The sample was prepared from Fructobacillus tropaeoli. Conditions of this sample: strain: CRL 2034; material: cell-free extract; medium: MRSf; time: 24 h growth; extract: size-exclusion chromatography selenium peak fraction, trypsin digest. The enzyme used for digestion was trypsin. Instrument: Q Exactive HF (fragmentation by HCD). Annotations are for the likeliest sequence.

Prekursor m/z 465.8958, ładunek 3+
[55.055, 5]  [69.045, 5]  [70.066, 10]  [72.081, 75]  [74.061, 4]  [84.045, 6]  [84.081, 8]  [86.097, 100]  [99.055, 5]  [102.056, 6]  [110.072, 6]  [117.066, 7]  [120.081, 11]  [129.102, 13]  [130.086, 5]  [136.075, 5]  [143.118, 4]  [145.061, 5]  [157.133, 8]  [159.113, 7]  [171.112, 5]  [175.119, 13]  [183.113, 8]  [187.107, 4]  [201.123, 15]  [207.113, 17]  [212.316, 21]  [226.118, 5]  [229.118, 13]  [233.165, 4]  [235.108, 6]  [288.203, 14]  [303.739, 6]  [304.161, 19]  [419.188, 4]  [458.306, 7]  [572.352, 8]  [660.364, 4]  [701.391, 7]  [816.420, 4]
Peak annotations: 72.081 [imm V], 84.045 [imm E-H2O], 84.081 [imm K-NH3], 86.097 [imm L/I], 102.056 [imm E], 117.066 [a2], 120.081 [imm F], 145.061 [b2], 159.113 [internal SV-CO], 175.119 [y1], 187.107 [internal SV], 207.113 [internal SF-CO], 226.118 [b3-H2O], 235.108 [internal SF], 304.161 [y2], 419.188 [y3], 660.364 [y5]
Sequence: GSVSFEEIKDER (fairly confident, 90%)
Modified residues: none
Monoisotopic mass: 1394.6678 Da
Precursor mass error: -1.6 ppm
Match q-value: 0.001
From protein: LysR family (LysR) (mleR, A0A3F3HHR2)
Residues: 179-190
Taxon: Fructobacillus tropaeoli
Neutral mass: 1394.666 Da
Order taken from the database: G1-S2, V3-E7, I8-K9